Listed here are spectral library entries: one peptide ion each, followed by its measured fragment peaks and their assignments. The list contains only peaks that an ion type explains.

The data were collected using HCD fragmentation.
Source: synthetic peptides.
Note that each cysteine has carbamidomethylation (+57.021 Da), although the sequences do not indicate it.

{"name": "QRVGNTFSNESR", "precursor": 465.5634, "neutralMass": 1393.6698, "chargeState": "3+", "x": [803.4165, 775.4213, 739.3375, 721.3265, 656.3477, 638.3373, 628.3528, 592.2686, 575.2435, 574.2544, 555.2999, 538.2744, 537.2894, 527.3086, 505.2365, 488.2097, 441.2576, 424.2313, 393.7002, 391.1935, 373.1824, 367.2084, 331.1243, 328.6773, 320.1653, 319.6720, 285.1668, 278.1535, 269.1469, 268.1401, 262.1509, 245.1240, 202.0822, 175.1191, 158.0928, 120.0809], "RelativeIntensity": [20, 26, 129, 20, 304, 138, 154, 1000, 70, 41, 220, 68, 24, 19, 219, 47, 50, 30, 18, 93, 31, 27, 20, 41, 60, 64, 41, 19, 20, 53, 234, 31, 33, 70, 25, 667], "annotation": ["b7", "a7", "y6", "y6-H2O", "b6", "b6-H2O", "a6", "y5", "y5-NH3", "y5-H2O", "b5", "b5-NH3", "b5-H2O", "a5", "y4", "y4-NH3", "b4", "b4-NH3", "b7-NH3++", "y3", "y3-H2O", "b3-NH3", "int. SNE", "b6++", "b6-NH3++", "b6-H2O++", "b2", "b5++", "b5-H2O++", "b2-NH3", "y2", "y2-NH3", "int. SN", "y1", "y1-NH3", "imm. F"]}
Assignment confidence: 99%

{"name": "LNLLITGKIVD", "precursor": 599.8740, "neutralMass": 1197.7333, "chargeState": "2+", "x": [1065.6986, 971.6141, 966.6347, 858.5296, 853.5500, 745.4453, 668.4331, 632.3617, 591.3653, 567.3870, 550.3597, 533.3551, 531.3132, 483.8212, 454.3021, 437.2769, 426.3069, 400.2555, 341.2182, 287.1703, 233.1131, 228.1342, 227.1756, 211.1075, 200.1390, 199.1800, 134.0445], "RelativeIntensity": [79, 301, 710, 540, 179, 1000, 88, 834, 75, 256, 90, 128, 292, 104, 486, 144, 139, 125, 929, 85, 287, 850, 105, 92, 72, 60, 88], "annotation": ["b10", "y9", "b9", "y8", "b8", "y7", "b6", "y6", "precursor-NH3++", "b5", "b5-NH3", "b10++", "y5", "b9++", "b4", "b4-NH3", "a4", "int. ITGK", "b3", "int. TGK", "y2", "b2", "int. LL", "b2-NH3", "a2", "int. LL-CO", "y1"]}
Assignment confidence: 99%

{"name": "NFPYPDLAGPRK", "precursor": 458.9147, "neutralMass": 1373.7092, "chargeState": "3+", "x": [853.4872, 836.4608, 756.4340, 641.4100, 528.3254, 508.7806, 457.2892, 427.2475, 326.1691, 261.1237, 234.1235, 233.1283, 213.0868, 185.0914, 155.0815, 147.1128, 136.0758, 130.0867, 129.1022, 120.0808, 112.0864], "RelativeIntensity": [567, 66, 176, 315, 215, 73, 193, 226, 71, 148, 522, 660, 169, 52, 92, 171, 397, 93, 512, 1000, 58], "annotation": ["y8", "y8-NH3", "y7", "y6", "y5", "y9++", "y4", "y8++", "int. PDL", "int. PY", "a2", "int. PY-CO", "int. PD", "int. PD-CO", "int. GP", "y1", "imm. Y", "y1-NH3", "y1-H2O", "imm. F", "imm. R-NH3"]}
Assignment confidence: 90%